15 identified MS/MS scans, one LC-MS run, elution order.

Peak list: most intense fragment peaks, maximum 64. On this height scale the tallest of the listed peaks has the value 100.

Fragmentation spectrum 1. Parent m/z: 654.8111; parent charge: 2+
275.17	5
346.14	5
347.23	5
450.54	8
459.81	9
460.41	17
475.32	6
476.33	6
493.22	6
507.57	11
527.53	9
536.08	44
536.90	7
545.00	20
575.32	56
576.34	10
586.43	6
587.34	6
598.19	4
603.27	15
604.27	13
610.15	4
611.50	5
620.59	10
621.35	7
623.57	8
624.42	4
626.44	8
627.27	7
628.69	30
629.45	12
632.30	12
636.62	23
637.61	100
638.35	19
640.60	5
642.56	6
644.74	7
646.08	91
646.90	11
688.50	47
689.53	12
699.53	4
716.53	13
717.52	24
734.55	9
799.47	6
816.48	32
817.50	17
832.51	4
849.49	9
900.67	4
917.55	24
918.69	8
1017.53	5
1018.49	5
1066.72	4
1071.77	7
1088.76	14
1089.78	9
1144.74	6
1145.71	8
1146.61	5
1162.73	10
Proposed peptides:
1. GYGNTQIDNAQK (almost certain, 99%)
Explained peaks: [(646.08, "p-H2O^2"), (575.32, "y5"), (688.50, "y6"), (536.08, "y10-H2O^2"), (816.48, "y7"), (717.52, "b7-NH3"), (917.55, "y8"), (545.00, "y10^2"), (817.50, "y7 13C"), (460.41, "y4"), (603.27, "b6-H2O"), (1088.76, "y10"), (716.53, "b7-H2O"), (689.53, "y6 13C"), (507.57, "y9-H2O^2"), (576.34, "y5 13C"), (1162.73, "b11"), (849.49, "b8"), (1089.78, "y10 13C"), (734.55, "b7"), (450.54, "y8-H2O^2"), (918.69, "y8 13C"), (626.44, "y11^2"), (1145.71, "b11-NH3"), (1071.77, "y10-NH3"), (475.32, "b5-H2O"), (1144.74, "b11-H2O"), (493.22, "b5"), (799.47, "y7-NH3"), (1017.53, "b10-NH3"), (275.17, "y2"), (1146.61, "b11-NH3 13C"), (346.14, "y3"), (832.51, "b8-NH3"), (900.67, "y8-NH3")]

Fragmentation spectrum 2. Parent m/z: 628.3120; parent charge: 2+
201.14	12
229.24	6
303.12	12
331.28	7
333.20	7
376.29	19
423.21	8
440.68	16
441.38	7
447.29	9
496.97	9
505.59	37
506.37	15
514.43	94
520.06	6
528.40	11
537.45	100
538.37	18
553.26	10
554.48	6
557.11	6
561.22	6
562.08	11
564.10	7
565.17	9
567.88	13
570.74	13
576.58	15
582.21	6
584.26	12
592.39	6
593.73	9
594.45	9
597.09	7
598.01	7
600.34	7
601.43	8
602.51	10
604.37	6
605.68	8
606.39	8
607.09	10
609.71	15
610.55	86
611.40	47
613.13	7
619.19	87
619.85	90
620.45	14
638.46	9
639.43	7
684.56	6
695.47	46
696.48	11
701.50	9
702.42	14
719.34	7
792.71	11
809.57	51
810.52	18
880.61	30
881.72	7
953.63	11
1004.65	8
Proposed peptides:
1. DIFANGTPHQR (almost certain, 99%)
Explained peaks: [(537.45, "y4"), (514.43, "y9^2"), (619.19, "p-H2O^2"), (809.57, "y7"), (695.47, "y6"), (505.59, "y9-H2O^2"), (880.61, "y8"), (376.29, "b3"), (538.37, "y4 13C"), (810.52, "y7 13C"), (702.42, "b7-NH3"), (201.14, "a2"), (696.48, "y6 13C"), (953.63, "b9"), (562.08, "y10-H2O^2"), (701.50, "b7-H2O"), (638.46, "y5"), (447.29, "b4"), (601.43, "b6-NH3"), (881.72, "y8 13C"), (600.34, "b6-H2O"), (719.34, "b7"), (229.24, "b2")]

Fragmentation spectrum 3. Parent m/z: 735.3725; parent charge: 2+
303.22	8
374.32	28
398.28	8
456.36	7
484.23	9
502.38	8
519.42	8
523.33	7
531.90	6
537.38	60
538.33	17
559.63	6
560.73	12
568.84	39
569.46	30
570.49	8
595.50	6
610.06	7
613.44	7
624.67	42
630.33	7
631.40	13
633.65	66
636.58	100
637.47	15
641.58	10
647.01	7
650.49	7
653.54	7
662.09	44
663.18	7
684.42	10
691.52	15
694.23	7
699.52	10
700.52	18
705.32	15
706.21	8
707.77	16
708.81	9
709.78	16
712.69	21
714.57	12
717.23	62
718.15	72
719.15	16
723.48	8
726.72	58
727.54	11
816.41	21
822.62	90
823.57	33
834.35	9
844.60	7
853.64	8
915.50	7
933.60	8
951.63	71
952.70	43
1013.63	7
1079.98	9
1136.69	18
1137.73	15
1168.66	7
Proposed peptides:
1. FGEGQESVVYAKR (almost certain, 99%)
Explained peaks: [(636.58, "y5"), (822.62, "y7"), (951.63, "y8"), (633.65, "y11^2"), (537.38, "y4"), (726.72, "p-H2O^2"), (662.09, "y12^2"), (952.70, "y8 13C"), (568.84, "y10^2"), (823.57, "y7 13C"), (374.32, "y3"), (816.41, "b8-H2O"), (1136.69, "y10"), (538.33, "y4 13C"), (637.47, "y5 13C"), (1137.73, "y10 13C"), (631.40, "b6-NH3"), (834.35, "b8"), (519.42, "y4-H2O or b5"), (502.38, "b5-NH3"), (303.22, "y2"), (915.50, "b9-H2O"), (630.33, "b6-H2O")]

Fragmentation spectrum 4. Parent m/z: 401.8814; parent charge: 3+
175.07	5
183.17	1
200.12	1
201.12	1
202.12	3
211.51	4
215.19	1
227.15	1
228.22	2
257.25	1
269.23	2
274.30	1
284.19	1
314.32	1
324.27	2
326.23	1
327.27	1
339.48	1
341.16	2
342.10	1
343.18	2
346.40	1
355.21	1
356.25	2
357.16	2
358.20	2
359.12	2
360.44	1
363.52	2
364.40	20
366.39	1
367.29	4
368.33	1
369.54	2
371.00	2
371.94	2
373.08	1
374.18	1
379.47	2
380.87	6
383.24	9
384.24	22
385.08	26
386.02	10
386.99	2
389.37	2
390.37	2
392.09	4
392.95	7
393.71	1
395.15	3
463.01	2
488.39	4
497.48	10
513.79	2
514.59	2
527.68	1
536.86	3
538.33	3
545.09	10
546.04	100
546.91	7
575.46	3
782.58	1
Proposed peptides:
1. IPEVVEDM[+15.9949]KK (highly likely, 95%)
Explained peaks: [(546.04, "y9^2"), (364.40, "y9^3"), (497.48, "y8^2"), (383.24, "y6^2"), (538.33, "b5")]

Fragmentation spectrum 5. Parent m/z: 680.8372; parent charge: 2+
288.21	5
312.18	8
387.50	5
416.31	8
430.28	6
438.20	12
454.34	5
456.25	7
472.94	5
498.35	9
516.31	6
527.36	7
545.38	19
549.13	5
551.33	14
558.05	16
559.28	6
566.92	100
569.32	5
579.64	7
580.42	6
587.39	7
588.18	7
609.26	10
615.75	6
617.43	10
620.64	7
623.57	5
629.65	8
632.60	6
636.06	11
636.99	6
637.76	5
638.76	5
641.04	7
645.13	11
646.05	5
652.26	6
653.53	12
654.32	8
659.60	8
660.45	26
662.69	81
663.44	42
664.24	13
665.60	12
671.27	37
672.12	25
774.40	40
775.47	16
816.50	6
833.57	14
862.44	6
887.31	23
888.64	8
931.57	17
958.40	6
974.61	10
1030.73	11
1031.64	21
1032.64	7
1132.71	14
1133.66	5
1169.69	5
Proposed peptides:
1. EVTGSLNDEQLR (almost certain, 99%)
Explained peaks: [(566.92, "y10^2"), (774.40, "y6"), (660.45, "y5"), (1031.64, "y9"), (545.38, "y4"), (558.05, "y10-H2O^2"), (775.47, "y6 13C"), (1132.71, "y10"), (974.61, "y8"), (312.18, "b3-H2O"), (416.31, "y3"), (1032.64, "y9 13C"), (456.25, "b5-H2O"), (587.39, "b6"), (527.36, "y4-H2O"), (516.31, "y9^2"), (816.50, "b8"), (288.21, "y2"), (569.32, "b6-H2O"), (1169.69, "b11-NH3"), (1133.66, "y10 13C")]

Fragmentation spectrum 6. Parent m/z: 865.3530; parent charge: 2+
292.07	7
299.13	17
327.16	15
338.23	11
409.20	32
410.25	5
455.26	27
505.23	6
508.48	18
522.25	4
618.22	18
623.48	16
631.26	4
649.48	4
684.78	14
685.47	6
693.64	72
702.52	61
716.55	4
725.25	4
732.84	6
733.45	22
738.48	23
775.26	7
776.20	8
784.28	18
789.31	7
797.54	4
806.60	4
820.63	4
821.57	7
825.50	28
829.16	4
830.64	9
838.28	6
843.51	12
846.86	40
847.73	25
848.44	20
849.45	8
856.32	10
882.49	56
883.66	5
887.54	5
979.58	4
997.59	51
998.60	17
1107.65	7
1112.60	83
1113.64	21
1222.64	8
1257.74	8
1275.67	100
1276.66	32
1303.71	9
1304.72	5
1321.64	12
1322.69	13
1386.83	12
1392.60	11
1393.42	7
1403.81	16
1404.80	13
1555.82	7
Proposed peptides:
1. YYQYDDGSDDVAYR (almost certain, 99%)
Explained peaks: [(1275.67, "y11"), (1112.60, "y10"), (693.64, "y12-H2O^2"), (702.52, "y12^2"), (882.49, "y8"), (997.59, "y9"), (1276.66, "y11 13C"), (409.20, "y3"), (825.50, "y7"), (455.26, "b3"), (738.48, "y6"), (733.45, "b5"), (1113.64, "y10 13C"), (848.44, "b6"), (784.28, "y13^2"), (508.48, "y4"), (998.60, "y9 13C"), (299.13, "a2"), (1403.81, "y12"), (623.48, "y5"), (327.16, "b2"), (1404.80, "y12 13C"), (1321.64, "b11"), (338.23, "y2"), (1392.60, "b12"), (856.32, "p-H2O^2"), (1303.71, "b11-H2O"), (849.45, "b6 13C"), (1222.64, "b10"), (1107.65, "b9"), (1393.42, "b12 13C"), (1555.82, "b13"), (883.66, "y8 13C"), (410.25, "y3 13C"), (887.54, "b7-H2O"), (979.58, "y9-H2O")]

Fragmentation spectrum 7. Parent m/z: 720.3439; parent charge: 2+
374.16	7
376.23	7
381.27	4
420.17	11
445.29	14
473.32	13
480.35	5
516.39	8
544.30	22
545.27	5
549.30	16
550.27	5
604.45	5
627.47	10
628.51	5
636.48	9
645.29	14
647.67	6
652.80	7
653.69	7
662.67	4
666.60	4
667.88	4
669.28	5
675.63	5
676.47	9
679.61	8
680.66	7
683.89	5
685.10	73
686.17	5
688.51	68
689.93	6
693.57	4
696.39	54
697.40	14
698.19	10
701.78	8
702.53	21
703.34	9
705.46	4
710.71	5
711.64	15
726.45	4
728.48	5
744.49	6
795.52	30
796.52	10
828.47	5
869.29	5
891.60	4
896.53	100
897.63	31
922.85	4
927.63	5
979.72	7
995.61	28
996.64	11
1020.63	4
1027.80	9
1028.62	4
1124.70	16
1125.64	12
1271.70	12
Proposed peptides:
1. APM[+15.9949]EVTVFETSGR (almost certain, 99%)
Explained peaks: [(896.53, "y8"), (685.10, "y12^2"), (696.39, "y6"), (897.63, "y8 13C"), (795.52, "y7"), (995.61, "y9"), (544.30, "b5"), (549.30, "y5"), (1124.70, "y10"), (711.64, "p-H2O^2"), (645.29, "b6"), (697.40, "y6 13C"), (445.29, "b4"), (1125.64, "y10 13C"), (1271.70, "y11"), (420.17, "y4"), (996.64, "y9 13C"), (796.52, "y7 13C"), (627.47, "y11-H2O^2 or b6-H2O"), (636.48, "y11^2"), (516.39, "a5"), (744.49, "b7"), (545.27, "b5 13C"), (550.27, "y5 13C"), (891.60, "b8"), (726.45, "b7-H2O"), (1020.63, "b9")]

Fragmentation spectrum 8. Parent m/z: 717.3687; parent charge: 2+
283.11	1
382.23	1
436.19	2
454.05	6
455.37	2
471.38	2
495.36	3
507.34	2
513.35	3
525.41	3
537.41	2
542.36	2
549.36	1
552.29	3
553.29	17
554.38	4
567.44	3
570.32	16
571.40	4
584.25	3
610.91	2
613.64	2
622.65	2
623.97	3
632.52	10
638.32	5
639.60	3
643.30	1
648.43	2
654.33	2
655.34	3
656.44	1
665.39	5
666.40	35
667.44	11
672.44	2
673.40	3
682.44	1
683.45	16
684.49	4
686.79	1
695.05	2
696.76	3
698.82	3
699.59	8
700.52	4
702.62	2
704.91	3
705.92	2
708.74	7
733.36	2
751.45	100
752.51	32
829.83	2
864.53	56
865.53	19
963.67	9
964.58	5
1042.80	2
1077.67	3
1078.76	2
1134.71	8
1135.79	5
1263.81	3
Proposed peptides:
1. AVEGNVIPFDSSAK (almost certain, 99%)
Explained peaks: [(751.45, "y7"), (864.53, "y8"), (666.40, "b7-NH3"), (752.51, "y7 13C"), (865.53, "y8 13C"), (553.29, "b6-NH3"), (683.45, "b7"), (570.32, "b6"), (667.44, "b7-NH3 13C"), (632.52, "y12^2"), (963.67, "y9"), (1134.71, "y11"), (1135.79, "y11 13C"), (665.39, "b7-H2O"), (964.58, "y9 13C"), (571.40, "b6 13C"), (554.38, "b6-NH3 13C"), (684.49, "b7 13C"), (552.29, "b6-H2O"), (1077.67, "y10"), (1263.81, "y12"), (471.38, "b5"), (733.36, "y7-H2O"), (507.34, "y5"), (1078.76, "y10 13C")]

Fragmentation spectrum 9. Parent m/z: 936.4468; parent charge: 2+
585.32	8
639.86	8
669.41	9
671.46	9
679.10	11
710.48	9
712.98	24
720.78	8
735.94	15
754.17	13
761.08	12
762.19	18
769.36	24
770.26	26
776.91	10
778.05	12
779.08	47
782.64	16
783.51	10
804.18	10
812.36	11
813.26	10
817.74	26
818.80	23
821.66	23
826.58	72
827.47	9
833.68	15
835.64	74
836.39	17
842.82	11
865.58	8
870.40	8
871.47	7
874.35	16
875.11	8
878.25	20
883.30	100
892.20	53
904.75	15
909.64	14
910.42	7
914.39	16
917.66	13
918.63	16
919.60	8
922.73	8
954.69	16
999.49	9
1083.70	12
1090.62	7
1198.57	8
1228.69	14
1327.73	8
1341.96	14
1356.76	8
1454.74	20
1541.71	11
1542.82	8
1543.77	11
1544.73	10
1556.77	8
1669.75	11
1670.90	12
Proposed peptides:
1. TVKPDQLGDEDENDIIA (almost certain, 99%)
Explained peaks: [(883.30, "b16-H2O^2"), (835.64, "b15^2"), (826.58, "b15-H2O^2"), (892.20, "b16^2"), (779.08, "b14^2"), (821.66, "b8-H2O"), (782.64, "b7"), (918.63, "y8"), (954.69, "b9"), (1083.70, "b10"), (1670.90, "b15 13C"), (1669.75, "b15"), (1543.77, "y14"), (1544.73, "y14 13C"), (783.51, "b7 13C"), (669.41, "b6"), (1327.73, "b12"), (1198.57, "b11"), (1556.77, "b14"), (919.60, "y8 13C"), (1090.62, "y10")]

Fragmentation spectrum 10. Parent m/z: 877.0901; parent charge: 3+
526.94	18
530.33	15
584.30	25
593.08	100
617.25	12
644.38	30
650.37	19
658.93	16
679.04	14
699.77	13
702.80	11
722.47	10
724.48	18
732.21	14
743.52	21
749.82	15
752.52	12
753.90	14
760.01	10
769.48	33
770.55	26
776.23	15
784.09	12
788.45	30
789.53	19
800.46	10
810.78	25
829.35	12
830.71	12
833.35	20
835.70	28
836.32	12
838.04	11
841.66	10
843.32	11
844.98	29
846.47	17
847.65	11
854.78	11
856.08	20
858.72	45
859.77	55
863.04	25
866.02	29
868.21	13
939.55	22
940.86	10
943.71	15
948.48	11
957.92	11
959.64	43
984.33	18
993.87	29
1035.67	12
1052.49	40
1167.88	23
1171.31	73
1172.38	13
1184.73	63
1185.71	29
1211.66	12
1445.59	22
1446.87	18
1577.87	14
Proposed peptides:
1. HYPGSNIVAIDYDPGASEVNQLNR (almost certain, 99%)
Explained peaks: [(593.08, "y11^2"), (1171.31, "b22^2"), (1184.73, "y11"), (959.64, "y8"), (1052.49, "b10"), (769.48, "b7"), (644.38, "y5"), (993.87, "b19^2"), (1185.71, "y11 13C"), (939.55, "b9"), (743.52, "y6"), (650.37, "y12^2"), (526.94, "b10^2"), (530.33, "y4"), (732.21, "y13^2"), (1577.87, "y14"), (836.32, "b16^2"), (752.52, "b7-NH3"), (1035.67, "b10-NH3 or y19-H2O^2"), (800.46, "b15^2")]

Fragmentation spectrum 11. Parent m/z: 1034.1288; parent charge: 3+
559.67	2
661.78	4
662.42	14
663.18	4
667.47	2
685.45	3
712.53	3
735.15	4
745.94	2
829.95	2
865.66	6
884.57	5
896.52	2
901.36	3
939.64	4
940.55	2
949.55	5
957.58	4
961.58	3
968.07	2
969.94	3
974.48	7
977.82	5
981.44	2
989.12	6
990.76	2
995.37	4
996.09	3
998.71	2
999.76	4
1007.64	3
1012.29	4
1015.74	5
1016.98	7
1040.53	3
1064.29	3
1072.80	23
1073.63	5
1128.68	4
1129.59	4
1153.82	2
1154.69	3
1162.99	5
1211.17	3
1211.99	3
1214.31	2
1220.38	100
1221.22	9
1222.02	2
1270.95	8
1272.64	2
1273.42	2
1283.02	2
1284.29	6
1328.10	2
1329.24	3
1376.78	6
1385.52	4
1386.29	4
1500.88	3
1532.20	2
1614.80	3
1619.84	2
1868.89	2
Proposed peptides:
1. AYDPNTPPTPVM[+15.9949]GENGEADEDYYILNAK (highly likely, 90%)
Explained peaks: [(1220.38, "y22^2"), (1072.80, "y19^2"), (662.42, "b6"), (1270.95, "y23^2"), (974.48, "y17^2"), (884.57, "y7"), (957.58, "b9"), (1128.68, "y9"), (999.76, "y8"), (1129.59, "y9 13C"), (1614.80, "y14"), (1500.88, "y13"), (1153.82, "b11")]

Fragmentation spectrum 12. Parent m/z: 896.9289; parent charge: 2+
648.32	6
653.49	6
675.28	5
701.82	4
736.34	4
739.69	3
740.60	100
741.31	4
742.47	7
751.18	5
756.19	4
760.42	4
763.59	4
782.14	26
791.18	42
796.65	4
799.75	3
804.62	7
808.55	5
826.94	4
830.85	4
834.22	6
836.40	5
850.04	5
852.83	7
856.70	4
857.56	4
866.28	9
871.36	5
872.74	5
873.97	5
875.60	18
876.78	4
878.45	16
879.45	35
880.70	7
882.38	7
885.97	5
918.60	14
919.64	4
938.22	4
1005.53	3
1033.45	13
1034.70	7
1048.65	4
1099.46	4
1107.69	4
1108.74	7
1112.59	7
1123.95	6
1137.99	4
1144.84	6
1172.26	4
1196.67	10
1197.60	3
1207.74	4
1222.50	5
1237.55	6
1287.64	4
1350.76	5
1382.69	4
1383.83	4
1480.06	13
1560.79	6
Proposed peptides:
1. VLTPWYDGGNDDATLR (highly likely, 90%)
Explained peaks: [(740.60, "y13^2"), (791.18, "y14^2"), (782.14, "y14-H2O^2"), (875.60, "b7"), (918.60, "y9"), (1033.45, "y10"), (1480.06, "y13"), (1196.67, "y11"), (742.47, "b6-H2O"), (804.62, "y7"), (760.42, "b6"), (876.78, "b7 13C"), (1382.69, "y12"), (1383.83, "y12 13C"), (919.64, "y9 13C"), (1197.60, "y11 13C")]

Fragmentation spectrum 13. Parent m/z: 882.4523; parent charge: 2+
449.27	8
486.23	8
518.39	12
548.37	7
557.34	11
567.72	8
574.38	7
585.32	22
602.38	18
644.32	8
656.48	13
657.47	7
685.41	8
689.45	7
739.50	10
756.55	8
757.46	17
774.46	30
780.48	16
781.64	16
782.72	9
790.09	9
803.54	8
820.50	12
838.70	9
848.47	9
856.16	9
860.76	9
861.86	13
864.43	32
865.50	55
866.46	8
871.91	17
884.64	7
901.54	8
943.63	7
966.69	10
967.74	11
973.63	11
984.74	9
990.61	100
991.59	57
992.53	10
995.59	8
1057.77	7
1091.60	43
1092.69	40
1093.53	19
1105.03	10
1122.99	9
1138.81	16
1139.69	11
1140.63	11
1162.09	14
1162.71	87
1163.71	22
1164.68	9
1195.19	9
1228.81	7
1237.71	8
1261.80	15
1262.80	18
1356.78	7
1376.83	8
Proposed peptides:
1. ALGFNVATPIFDGANEK (almost certain, 99%)
Explained peaks: [(990.61, "y9"), (1162.71, "y11"), (991.59, "y9 13C"), (1091.60, "y10"), (774.46, "b8"), (1163.71, "y11 13C"), (585.32, "b6-NH3"), (602.38, "b6"), (757.46, "b8-NH3"), (780.48, "y7"), (1261.80, "y12"), (656.48, "b7-NH3"), (518.39, "y5"), (973.63, "y9-NH3"), (966.69, "b10-H2O"), (984.74, "b10"), (756.55, "b8-H2O"), (574.38, "a6"), (1228.81, "b12-H2O"), (1356.78, "b14-H2O")]

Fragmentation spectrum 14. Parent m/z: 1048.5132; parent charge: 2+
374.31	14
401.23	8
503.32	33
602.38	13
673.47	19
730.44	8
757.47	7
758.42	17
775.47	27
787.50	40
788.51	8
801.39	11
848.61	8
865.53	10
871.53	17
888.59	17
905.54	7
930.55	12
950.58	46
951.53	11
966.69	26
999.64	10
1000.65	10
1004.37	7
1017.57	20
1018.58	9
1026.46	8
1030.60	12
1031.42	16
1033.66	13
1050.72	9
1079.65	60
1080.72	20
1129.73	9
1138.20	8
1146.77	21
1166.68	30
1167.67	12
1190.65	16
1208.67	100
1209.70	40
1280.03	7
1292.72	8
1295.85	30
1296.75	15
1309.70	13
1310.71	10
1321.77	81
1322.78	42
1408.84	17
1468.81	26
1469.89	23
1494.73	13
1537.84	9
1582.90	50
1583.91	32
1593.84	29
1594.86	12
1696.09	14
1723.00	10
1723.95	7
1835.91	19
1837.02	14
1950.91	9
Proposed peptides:
1. DGDIINFLEEYNAVELGGK (almost certain, 99%)
Explained peaks: [(1208.67, "y11"), (1321.77, "y12"), (1079.65, "y10"), (1582.90, "y14"), (950.58, "y9"), (1322.78, "y12 13C"), (787.50, "y8"), (1209.70, "y11 13C"), (503.32, "y5"), (1583.91, "y14 13C"), (1593.84, "b14"), (775.47, "b7"), (1468.81, "y13"), (1469.89, "y13 13C"), (1080.72, "y10 13C"), (1017.57, "b9"), (673.47, "y7"), (1835.91, "b16"), (758.42, "b7-NH3"), (888.59, "b8"), (871.53, "b8-NH3"), (1190.65, "y11-H2O"), (1696.09, "y15"), (374.31, "y4"), (1837.02, "b16 13C"), (1494.73, "b13"), (602.38, "y6"), (1309.70, "b11"), (1594.86, "b14 13C"), (951.53, "y9 13C"), (1310.71, "b11 13C"), (1723.00, "b15"), (999.64, "b9-H2O"), (1018.58, "b9 13C"), (1292.72, "b11-NH3"), (401.23, "b4"), (848.61, "y15^2"), (788.51, "y8 13C"), (1723.95, "b15 13C"), (757.47, "b7-H2O")]

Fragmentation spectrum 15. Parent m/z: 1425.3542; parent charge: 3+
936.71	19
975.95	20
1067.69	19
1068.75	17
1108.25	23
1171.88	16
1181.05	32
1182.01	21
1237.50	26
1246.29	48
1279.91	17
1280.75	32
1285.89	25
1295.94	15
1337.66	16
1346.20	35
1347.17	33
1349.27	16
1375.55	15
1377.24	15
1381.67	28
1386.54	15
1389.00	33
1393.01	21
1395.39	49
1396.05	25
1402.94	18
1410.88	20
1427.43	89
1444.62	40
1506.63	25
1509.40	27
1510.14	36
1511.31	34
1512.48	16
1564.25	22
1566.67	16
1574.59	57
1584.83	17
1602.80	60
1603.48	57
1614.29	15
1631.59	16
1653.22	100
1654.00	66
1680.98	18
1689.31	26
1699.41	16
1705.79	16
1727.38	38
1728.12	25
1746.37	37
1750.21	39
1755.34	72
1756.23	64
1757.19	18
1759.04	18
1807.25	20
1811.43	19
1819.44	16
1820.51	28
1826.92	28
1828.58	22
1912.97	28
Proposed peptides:
1. ISSYGEEGFTGELDVTVEFTFTDNNELVIEYLATTNKK (highly likely, 90%)
Explained peaks: [(1653.22, "y29^2"), (1755.34, "y31^2"), (1602.80, "y28^2"), (1395.39, "y24^2"), (1750.21, "b31^2 or y15"), (1181.05, "y20^2"), (1509.40, "y26^2"), (1393.01, "y12"), (1807.25, "b32^2"), (1067.69, "y9"), (1279.91, "y11"), (1584.83, "b15"), (1566.67, "b15-H2O"), (1819.44, "y32^2"), (1377.24, "b25^2")]

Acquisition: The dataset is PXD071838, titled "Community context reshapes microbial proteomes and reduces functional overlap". Seven gut bacterial species were grown in YCFA medium with wheat straw fiber or fructose as single cultures, pairwise cultures and four-member consortia to test how community partners reshape each species' proteome. Cell pellets and culture supernatants were profiled by GeLC-MS/MS or fractionated shotgun proteomics. The proteins had been digested by trypsin. How were the ions fragmented? By CID. Fragment masses are of low resolution, good to about 0.5 m/z.